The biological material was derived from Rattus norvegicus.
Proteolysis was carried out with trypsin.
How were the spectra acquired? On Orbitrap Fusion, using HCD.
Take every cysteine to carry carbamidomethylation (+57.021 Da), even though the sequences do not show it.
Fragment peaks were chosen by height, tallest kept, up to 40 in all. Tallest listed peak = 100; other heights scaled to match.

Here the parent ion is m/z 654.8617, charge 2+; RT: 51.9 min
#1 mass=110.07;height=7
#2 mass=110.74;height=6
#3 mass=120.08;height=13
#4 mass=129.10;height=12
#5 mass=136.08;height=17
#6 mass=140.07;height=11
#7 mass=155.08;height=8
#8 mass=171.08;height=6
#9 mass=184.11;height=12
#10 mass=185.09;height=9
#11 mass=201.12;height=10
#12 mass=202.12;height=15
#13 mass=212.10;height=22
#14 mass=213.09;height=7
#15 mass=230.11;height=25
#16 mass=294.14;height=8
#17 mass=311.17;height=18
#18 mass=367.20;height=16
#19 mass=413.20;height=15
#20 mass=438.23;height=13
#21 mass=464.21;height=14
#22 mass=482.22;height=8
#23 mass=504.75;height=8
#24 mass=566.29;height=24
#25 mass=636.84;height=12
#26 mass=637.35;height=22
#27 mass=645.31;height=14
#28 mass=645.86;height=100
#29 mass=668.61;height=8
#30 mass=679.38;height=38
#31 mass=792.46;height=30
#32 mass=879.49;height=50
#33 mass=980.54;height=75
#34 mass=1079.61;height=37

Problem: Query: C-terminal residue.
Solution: Lysine, i.e. K.

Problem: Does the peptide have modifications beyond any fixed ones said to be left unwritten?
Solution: The answer is no.

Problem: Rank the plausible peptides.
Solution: QTVTSLLQAGYK, almost certain

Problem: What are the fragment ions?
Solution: 129.10 -> y1-H2O | 136.08 -> imm Y | 201.12 -> int(TV) | 202.12 -> a2 | 212.10 -> b2-H2O | 213.09 -> b2-NH3 | 230.11 -> b2 | 311.17 -> b3-H2O | 367.20 -> y3 | 413.20 -> b4-NH3 | 438.23 -> y4 | 566.29 -> y5 | 645.86 -> precursor-H2O^2+ | 679.38 -> y6 | 792.46 -> y7 | 879.49 -> y8 | 980.54 -> y9 | 1079.61 -> y10

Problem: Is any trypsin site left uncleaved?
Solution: Count: 0.

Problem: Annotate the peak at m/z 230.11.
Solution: m/z 230.11 corresponds to b2, i.e. the first 2 residues (QT), charge 1+.

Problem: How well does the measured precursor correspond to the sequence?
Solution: By calculation the m/z is 654.8615, which means an error of +0.3 ppm.